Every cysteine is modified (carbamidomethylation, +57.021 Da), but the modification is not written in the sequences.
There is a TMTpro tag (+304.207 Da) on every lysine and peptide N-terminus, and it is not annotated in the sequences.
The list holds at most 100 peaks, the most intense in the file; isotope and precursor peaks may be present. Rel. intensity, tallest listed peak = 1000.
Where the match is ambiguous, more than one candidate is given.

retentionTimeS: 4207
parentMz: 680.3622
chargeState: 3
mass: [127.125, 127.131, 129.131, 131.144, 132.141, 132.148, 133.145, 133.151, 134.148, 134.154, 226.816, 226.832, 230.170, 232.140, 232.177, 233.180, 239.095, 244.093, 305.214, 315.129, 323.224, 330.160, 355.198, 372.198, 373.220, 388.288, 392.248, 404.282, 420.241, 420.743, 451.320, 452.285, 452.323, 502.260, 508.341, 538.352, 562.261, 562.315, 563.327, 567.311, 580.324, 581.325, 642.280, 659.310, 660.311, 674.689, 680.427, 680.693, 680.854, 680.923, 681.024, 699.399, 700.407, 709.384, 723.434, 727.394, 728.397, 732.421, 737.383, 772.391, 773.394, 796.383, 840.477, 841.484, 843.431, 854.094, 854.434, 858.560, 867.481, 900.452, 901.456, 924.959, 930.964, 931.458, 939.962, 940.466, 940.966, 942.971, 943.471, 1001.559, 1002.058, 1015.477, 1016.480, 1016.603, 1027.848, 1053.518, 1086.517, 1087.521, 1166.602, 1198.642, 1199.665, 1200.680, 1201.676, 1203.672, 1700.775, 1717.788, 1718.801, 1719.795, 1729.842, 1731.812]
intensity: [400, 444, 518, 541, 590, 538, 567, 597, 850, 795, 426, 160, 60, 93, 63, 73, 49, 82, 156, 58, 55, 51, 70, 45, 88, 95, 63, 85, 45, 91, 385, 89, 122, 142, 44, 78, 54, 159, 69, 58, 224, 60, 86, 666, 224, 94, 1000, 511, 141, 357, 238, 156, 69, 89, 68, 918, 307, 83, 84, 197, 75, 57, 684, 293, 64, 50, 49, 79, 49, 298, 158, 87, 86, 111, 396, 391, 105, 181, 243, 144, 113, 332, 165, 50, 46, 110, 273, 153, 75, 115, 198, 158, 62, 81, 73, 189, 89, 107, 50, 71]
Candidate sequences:
#1 STSFLIADGALPSNEGR - 0.99
Calculated mass: 2038.0656 Da
Precursor error: -0.4 ppm
Backbone bonds with an ion: 12 of 16
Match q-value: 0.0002
Protein match: Alanine--tRNA ligase (alaS, P61698)
Position in protein: 294-310
Species: Bdellovibrio bacteriovorus
Stretches of unproven order: T2-S3, S13-E15, G16-R17
What each peak is:
232.14 → y2
562.26 → y5
659.31 → y6
330.16 → y6++
772.39 → y7
843.43 → y8
900.45 → y9
1015.48 → y10
1086.52 → y11
392.25 → b1
580.32 → b3
727.39 → b4
840.48 → b5
642.28 → y6-NH3
562.32 → b3-H2O
709.38 → b4-H2O
699.40 → a4
674.69 → precursor-NH3+++
244.09 → internal NE
315.13 → internal ADGA
305.21 → whole tag
127.13 → tag reporter
127.13 → tag reporter
129.13 → tag reporter
131.14 → tag reporter
132.14 → tag reporter
132.15 → tag reporter
133.15 → tag reporter
133.15 → tag reporter
134.15 → tag reporter
134.15 → tag reporter
581.33 → b3 M+1
660.31 → y6 M+1
700.41 → a4 M+1
728.40 → b4 M+1
773.39 → y7 M+1
841.48 → b5 M+1
901.46 → y9 M+1
1016.48 → y10 M+1
1087.52 → y11 M+1

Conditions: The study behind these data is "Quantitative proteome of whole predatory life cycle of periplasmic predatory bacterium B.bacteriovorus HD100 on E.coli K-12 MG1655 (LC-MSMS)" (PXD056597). The sample was obtained from Bdellovibrio bacteriovorus HD100. Sample conditions: strain: HD100 and K-12 MG1655; material: cell pellet; genotype: wild type; medium: Ca/HEPES buffer. Digestion enzyme: trypsin. Mass spectrometer used: Orbitrap Fusion Lumos.